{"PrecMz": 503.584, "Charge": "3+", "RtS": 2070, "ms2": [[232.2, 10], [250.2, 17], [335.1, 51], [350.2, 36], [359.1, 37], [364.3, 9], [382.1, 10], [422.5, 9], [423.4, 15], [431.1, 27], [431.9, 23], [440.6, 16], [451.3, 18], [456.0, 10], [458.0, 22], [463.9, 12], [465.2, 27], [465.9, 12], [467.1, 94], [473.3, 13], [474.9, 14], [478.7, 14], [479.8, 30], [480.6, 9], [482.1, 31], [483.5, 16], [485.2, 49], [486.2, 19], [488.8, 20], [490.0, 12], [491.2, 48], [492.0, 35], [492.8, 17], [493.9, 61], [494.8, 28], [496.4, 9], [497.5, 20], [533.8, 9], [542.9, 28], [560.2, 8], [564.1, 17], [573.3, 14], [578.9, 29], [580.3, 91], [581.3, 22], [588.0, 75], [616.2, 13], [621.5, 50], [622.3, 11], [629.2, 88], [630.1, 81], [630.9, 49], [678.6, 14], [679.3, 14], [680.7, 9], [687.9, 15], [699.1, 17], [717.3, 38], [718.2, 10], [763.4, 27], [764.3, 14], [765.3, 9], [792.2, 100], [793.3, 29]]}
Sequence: R[Label:13C(6)]GDFFYHSENPK[Label:13C(6)]
Estimated probability: 0.99
Lower-ranked matches: none in contention
Elemental formula: C56[13C]12H93N19O20; Monoisotopic mass: 1507.7247 Da; Share of listed intensity explained: 36%; Protein match: Transmembrane protein 43 (Tmem43, Q9DBS1); Protein's organism: Mus musculus; Order not fixed by the main ion series: R1-D3, S8-E9, N10-K12
Ions assigned: b3+ = 335.1, y6++ = 359.1, y3+ = 364.3, y7++ = 440.6, b7++ or b4-NH3+ = 465.2, b4+ = 482.1, b9++ = 573.3, y5+ = 580.3, y5+ isotope = 581.3, y9++ = 588.0, b5+ = 629.2, y6+ = 717.3, y6+ isotope = 718.2, b6+ = 792.2, b6+ isotope = 793.3

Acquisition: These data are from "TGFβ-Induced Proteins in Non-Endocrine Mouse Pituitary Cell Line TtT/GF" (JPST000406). Organism: Mus musculus. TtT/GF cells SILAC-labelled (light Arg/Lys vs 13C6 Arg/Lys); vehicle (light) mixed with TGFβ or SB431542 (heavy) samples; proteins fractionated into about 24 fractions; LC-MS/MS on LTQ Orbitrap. Sample details: strain: TtT/GF; material: cultured cells; silac mix: vehicle (light) and SB431542 TGFβ receptor I inhibitor (heavy); fraction: fraction 15. Protease: trypsin. Spectra were acquired on LTQ Orbitrap. Fragment masses are of low resolution, good to about 0.5 m/z.